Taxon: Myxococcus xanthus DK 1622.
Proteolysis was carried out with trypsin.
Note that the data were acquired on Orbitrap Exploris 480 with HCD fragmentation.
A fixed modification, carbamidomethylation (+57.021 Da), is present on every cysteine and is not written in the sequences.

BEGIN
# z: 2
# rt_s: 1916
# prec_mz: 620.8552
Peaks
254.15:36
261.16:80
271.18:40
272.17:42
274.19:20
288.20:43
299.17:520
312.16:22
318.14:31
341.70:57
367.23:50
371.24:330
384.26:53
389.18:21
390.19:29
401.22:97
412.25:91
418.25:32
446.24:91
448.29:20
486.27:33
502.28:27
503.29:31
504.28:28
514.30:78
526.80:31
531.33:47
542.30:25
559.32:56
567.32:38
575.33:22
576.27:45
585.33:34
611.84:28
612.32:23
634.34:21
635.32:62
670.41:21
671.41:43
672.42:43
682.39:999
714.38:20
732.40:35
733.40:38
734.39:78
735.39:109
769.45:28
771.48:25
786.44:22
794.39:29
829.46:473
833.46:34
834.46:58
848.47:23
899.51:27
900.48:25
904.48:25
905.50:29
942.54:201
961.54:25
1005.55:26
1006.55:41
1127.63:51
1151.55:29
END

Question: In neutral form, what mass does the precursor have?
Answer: The calculation (m/z − 1.00728) × 2 returns 1239.696 Da.

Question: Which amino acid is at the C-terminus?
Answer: Proline (P).

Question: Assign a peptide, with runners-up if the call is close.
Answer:
#1 LGQLFPVDVRP (confident, 99%)

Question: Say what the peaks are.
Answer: 682.39 [y6]; 299.17 [b3]; 829.46 [y7]; 371.24 [y3]; 942.54 [y8]; 412.25 [b4]; 261.16 [internal-LF]; 341.70 [y6++]; 559.32 [b5]; 384.26 [a4]; 1127.63 [y10]; 531.33 [a5]; 272.17 [y2]; 271.18 [a3]; 567.32 [y5-H2O]; 585.33 [y5]; 486.27 [y4]; 526.80 [y9-H2O++]; 542.30 [b5-NH3]; 312.16 [internal-PVD]

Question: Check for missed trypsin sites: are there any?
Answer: Missed cleavages: none.

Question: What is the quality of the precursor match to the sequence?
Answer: m/z calculated: 620.8561. Resulting error: -1.4 ppm.

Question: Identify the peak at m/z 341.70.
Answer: That peak, m/z 341.70, is y6++: the last 6 residues (PVDVRP), charge 2+.